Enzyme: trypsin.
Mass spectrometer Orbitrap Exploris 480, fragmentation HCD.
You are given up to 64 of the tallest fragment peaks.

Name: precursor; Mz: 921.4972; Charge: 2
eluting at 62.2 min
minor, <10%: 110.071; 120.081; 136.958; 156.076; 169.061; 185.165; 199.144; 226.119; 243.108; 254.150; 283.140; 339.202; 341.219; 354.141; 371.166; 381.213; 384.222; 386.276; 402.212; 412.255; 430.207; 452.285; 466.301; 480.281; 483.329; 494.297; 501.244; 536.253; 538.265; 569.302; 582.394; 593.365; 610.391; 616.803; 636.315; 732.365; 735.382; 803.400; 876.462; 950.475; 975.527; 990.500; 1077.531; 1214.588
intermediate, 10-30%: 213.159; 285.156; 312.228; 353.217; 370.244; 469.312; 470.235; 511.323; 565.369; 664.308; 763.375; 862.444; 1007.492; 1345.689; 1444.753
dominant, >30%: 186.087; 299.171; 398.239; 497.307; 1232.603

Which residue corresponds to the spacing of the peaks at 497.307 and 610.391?
The gap equals 113.084 and corresponds to leucine or isoleucine (L/I), which has a residue mass of 113.084.

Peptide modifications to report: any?
The answer is no.

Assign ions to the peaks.
y1 +H (156.08), y2 +S (243.11), y3 +Q (371.17), y4 +V (470.24), y5 +V (569.30), y6 +Y (732.37), y7 +A (803.40), y8 +F (950.48), y9 +G (1007.49), y11 +PQ (1232.60), y11^2+ (616.80), y12 +I (1345.69), y13 +V (1444.75), b2 +GQ (186.09), b3 +L (299.17), b4 +V (398.24), b5 +V (497.31), b6 +I (610.39), y3-NH3 (354.14), y11-H2O (1214.59), b2-NH3 (169.06), b4-NH3 (381.21), b5-NH3 (480.28), b6-NH3 (593.37), a4 (370.24), a5 (469.31), a6 (582.39), internal LV-CO (185.17), internal VV (199.14), internal LV (213.16), internal PQ (226.12), internal PQG (283.14), internal LVV (312.23), internal IPQ (339.20), internal QLV (341.22), internal PQGF (430.21), internal PQGFA (501.24), internal PQGFAY (664.31), imm. H (110.07), imm. F (120.08)

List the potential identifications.
- GQLVVIPQGFAYVVQSH | 99%